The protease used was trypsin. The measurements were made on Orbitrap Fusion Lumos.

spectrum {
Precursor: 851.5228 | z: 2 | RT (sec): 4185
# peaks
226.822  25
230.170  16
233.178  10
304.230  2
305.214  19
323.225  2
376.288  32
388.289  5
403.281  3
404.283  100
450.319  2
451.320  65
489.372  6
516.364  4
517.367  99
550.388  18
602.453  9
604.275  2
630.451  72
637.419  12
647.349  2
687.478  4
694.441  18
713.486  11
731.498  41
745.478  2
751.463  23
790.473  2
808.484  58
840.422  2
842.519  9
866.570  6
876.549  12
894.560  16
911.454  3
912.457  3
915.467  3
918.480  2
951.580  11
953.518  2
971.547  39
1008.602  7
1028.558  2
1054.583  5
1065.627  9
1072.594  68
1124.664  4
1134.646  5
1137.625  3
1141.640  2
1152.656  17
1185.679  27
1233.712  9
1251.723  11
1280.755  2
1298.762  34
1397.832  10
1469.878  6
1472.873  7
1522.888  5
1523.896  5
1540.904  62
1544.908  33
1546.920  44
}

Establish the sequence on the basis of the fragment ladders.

The neutral mass calculated from the precursor m/z 851.5228 and charge 2+ is 1701.031 Da.

Beginning at water plus a proton (19.018), read the y ions from the C-terminus:
y1 451.320: +432.302 = K(+304.21)
y2 550.388: +99.068 = V
y3 637.419: +87.031 = S
y4 694.441: +57.022 = G
y5 751.463: +57.022 = G
y6 808.484: +57.021 = G
y7 971.547: +163.063 = Y
y8 1072.594: +101.047 = T
y9 1185.679: +113.085 = L/I
y10 1298.762: +113.083 = L/I
Last y -> MH+ (whole peptide): 403.28 = V with the terminal +304.21

b ions, from the N-terminus, starting at a proton (1.007):
b1 404.283: +403.276 = V with the terminal +304.21
b2 517.367: +113.084 = L/I
b3 630.451: +113.084 = L/I
b4 731.498: +101.047 = T
b5 894.560: +163.062 = Y
b6 951.580: +57.020 = G
b7 1008.602: +57.022 = G
b8 1065.627: +57.025 = G
b9 1152.656: +87.029 = S
b10 1251.723: +99.067 = V
From: last b ion; to: whole peptide (MH+ - H2O); difference: 432.30 = K(+304.21)

The spectrum is assigned to [+304.2071]-VLITYGGGSVK[+304.2071], calculated mass 1701.032 Da. The ladders do not distinguish L from I.

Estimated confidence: confident
Fragment annotation:
| m/z | ion |
|---|---|
| 305.214 | intact tag |
| 376.288 | a1 |
| 404.283 | b1 |
| 451.320 | y1 |
| 489.372 | a2 |
| 517.367 | b2 |
| 550.388 | y2 |
| 602.453 | a3 |
| 630.451 | b3 |
| 637.419 | y3 |
| 694.441 | y4 |
| 713.486 | b4-H2O |
| 731.498 | b4 |
| 751.463 | y5 |
| 790.473 | y6-H2O |
| 808.484 | y6 |
| 842.519 | precursor-H2O++ |
| 866.570 | a5 |
| 876.549 | b5-H2O |
| 894.560 | b5 |
| 951.580 | b6 |
| 971.547 | y7 |
| 1008.602 | b7 |
| 1054.583 | y8-H2O |
| 1065.627 | b8 |
| 1072.594 | y8 |
| 1124.664 | a9 |
| 1134.646 | b9-H2O |
| 1152.656 | b9 |
| 1185.679 | y9 |
| 1233.712 | b10-H2O |
| 1251.723 | b10 |
| 1280.755 | y10-H2O |
| 1298.762 | y10 |